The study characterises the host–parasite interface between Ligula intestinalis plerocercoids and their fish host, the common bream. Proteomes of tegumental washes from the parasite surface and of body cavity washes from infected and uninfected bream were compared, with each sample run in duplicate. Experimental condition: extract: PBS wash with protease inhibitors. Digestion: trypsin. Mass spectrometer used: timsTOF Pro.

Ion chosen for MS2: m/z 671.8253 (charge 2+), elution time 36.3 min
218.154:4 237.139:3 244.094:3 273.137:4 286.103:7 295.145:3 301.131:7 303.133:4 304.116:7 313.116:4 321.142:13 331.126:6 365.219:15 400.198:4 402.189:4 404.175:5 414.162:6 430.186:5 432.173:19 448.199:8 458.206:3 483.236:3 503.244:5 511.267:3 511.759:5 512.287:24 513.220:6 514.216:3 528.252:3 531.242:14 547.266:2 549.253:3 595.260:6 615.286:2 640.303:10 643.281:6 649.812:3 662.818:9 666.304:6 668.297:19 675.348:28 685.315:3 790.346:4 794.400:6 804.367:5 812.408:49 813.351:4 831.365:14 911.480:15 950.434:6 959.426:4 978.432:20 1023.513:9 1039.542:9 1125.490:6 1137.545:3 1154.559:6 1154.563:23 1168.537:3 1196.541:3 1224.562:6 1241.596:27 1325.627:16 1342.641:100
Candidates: none found